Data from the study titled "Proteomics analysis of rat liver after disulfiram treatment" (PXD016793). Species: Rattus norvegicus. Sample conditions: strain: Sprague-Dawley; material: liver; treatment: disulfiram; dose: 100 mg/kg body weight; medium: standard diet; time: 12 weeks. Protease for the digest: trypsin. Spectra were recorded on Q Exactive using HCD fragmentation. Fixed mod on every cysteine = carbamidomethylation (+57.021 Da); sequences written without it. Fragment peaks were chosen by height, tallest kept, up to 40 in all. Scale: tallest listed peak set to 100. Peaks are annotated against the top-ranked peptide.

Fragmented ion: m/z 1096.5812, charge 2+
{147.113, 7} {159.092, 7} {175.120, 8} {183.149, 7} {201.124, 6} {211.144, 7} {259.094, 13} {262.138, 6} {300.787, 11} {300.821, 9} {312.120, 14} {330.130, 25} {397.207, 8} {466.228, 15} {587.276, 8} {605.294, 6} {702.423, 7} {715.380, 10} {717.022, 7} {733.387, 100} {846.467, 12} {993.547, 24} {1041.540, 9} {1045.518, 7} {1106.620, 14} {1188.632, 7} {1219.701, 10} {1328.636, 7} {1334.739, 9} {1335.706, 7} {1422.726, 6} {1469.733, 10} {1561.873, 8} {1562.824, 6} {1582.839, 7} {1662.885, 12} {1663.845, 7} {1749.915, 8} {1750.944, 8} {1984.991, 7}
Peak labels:
  147.113 y1
  183.149 LP-CO internal
  201.124 LS internal
  211.144 LP internal
  259.094 b2
  262.138 y2
  312.120 b3-H2O
  330.130 b3
  466.228 y4
  715.380 y7-H2O
  733.387 y7
  846.467 y8
  993.547 y9
  1106.620 y10
  1219.701 y11
  1334.739 y12
  1561.873 y15
  1662.885 y16
  1749.915 y17
Putative peptide: EEALSTGGLDLIFLPGLGFDK
Probability: 99%
Next best: nothing close
Modifications: none
Chemical formula: C101H158N22O32
Mass error: +3.0 ppm
Share of listed intensity explained: 66%
Neutral mass: 2191.148 Da